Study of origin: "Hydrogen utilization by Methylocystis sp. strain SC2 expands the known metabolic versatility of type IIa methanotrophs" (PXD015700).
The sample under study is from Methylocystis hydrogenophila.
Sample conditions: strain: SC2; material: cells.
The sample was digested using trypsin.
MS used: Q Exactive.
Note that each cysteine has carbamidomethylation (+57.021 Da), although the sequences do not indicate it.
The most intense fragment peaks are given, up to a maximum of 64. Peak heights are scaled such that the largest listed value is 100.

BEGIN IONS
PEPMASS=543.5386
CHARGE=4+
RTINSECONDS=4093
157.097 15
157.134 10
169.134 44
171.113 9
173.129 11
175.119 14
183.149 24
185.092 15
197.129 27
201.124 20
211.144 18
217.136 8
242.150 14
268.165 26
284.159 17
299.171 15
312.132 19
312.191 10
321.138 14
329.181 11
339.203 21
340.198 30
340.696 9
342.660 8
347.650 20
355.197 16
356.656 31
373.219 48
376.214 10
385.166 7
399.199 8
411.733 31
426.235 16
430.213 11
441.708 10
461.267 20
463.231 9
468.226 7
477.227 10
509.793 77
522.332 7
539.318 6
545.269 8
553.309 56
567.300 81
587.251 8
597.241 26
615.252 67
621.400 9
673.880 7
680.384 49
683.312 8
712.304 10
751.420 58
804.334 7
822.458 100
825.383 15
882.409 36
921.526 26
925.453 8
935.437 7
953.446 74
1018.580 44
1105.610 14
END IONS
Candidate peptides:
1. GFDHSAPIGAISPVAAIGHPTR, 99%
Modifications: none
Molecular formula: C97H151N29O28
Calculated mass: 2170.1283 Da
Precursor error: -1.4 ppm
Share of listed intensity explained: 88%
Bonds covered: 14 of 21
Protein: Fumarylacetoacetate hydrolase family protein (F7D13_10195, A0ABX6EII2)
Observed mass: 2170.125 Da
Residues whose order the peaks leave open: G1-A6, G18-H19, P20-T21
Annotation: 157.097 internal SP-CO, 169.134 internal PV-CO, 171.113 internal IG, 173.129 internal IS-CO, 175.119 y1, 183.149 internal PI-CO, 185.092 internal SP, 197.129 internal PV, 201.124 internal IS, 211.144 internal PI, 242.150 internal IGA, 268.165 internal PIG, 284.159 internal SPV, 329.181 internal GAIS, 339.203 internal APIG, 340.198 y10 3+, 340.696 y6 2+, 347.650 b7-H2O 2+, 355.197 internal SPVA, 356.656 b7 2+, 373.219 y3, 376.214 y7 2+, 411.733 y8 2+, 441.708 b9 2+, 461.267 y9 2+, 468.226 b10-H2O 2+, 477.227 b10 2+, 509.793 y10 2+, 539.318 internal PIGAIS, 553.309 y11 2+, 567.300 y5, 597.241 b6-H2O, 615.252 b6, 673.880 y14 2+, 680.384 y6, 712.304 b7, 751.420 y7, 822.458 y8, 825.383 b8, 882.409 b9, 921.526 y9, 925.453 a10, 935.437 b10-H2O, 953.446 b10, 1018.580 y10, 1105.610 y11